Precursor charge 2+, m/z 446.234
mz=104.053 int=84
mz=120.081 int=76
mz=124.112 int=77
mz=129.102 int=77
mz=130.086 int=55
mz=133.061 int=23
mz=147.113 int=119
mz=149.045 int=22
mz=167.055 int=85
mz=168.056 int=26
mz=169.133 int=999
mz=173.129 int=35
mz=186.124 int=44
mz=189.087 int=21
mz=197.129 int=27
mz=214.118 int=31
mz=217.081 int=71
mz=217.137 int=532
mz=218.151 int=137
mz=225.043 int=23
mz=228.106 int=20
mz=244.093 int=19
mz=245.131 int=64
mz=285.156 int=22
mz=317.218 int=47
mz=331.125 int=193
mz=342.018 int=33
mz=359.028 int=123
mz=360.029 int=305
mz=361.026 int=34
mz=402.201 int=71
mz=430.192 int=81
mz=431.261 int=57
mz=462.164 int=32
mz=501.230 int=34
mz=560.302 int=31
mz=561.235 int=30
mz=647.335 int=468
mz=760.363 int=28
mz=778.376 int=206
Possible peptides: {"LMSENVAK": 0.99}
Modified residues: none | Formula: C37H66N10O13S | Cleavages seen: 7 of 7 | Precursor neutral mass: 890.453 Da | Order not fixed by the main ion series: none
Ion assignments: 217.137 a2 | 647.335 y6 | 778.376 y7 | 331.125 internal SEN | 218.151 y2 | 147.113 y1 | 104.053 immonium M | 430.192 internal SENV | 129.102 y1-18 | 217.081 internal SE | 245.131 b2 | 431.261 y4 | 130.086 y1-17 | 317.218 y3 | 186.124 internal NV-28 | 462.164 internal MSEN | 214.118 internal NV | 560.302 y5 | 760.363 y7-18 | 285.156 internal NVA | 189.087 internal SE-28 | 244.093 internal EN

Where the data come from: The sample was digested using trypsin. Measured on Q Exactive HF (HCD).